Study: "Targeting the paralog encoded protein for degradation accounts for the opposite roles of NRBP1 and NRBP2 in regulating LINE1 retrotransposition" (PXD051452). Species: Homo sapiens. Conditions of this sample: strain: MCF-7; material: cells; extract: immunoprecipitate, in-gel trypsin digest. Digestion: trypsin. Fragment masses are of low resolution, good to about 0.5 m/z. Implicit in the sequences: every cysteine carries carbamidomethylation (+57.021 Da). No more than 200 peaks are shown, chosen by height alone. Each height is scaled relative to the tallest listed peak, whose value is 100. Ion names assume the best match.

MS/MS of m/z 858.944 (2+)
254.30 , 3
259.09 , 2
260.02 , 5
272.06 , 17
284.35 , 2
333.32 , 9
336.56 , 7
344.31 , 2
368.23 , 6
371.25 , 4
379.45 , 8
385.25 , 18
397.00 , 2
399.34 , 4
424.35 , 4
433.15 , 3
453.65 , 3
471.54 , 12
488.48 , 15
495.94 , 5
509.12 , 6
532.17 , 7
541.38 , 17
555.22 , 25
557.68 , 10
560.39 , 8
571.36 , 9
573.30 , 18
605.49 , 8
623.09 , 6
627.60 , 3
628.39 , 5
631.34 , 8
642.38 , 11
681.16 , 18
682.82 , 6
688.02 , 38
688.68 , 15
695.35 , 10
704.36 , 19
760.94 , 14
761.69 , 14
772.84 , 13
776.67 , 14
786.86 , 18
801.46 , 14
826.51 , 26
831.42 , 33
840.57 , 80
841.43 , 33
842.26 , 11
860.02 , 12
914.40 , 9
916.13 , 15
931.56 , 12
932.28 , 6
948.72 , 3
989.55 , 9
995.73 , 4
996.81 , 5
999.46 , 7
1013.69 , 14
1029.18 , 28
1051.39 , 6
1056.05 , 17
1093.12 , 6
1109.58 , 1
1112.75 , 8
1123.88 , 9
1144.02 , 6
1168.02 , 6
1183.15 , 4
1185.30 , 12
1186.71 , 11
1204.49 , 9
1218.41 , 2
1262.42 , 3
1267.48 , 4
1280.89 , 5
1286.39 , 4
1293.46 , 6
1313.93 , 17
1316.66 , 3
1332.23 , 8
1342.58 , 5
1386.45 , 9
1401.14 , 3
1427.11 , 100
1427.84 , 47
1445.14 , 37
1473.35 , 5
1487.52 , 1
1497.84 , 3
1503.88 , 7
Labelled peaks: 272.06: y(2), 368.23: y(3)-NH3, 385.25: y(3), 555.22: y(5)-H2O, 573.30: y(5), 688.02: y(6), 695.35: y(12) 2+, 704.36: b(6), 801.46: y(7), 914.40: y(8), 1013.69: y(9), 1112.75: y(10), 1427.84: b(13)-H2O
Match: (+26.02)-DGENYVVLLDSTLPR (0.90)
Modifications: an acetaldehyde adduct on the N-terminus | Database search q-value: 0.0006 | Neutral mass: 1715.873 Da | Residues whose order the peaks leave open: D1-E3, N4-Y5, S11-T12, P14-R15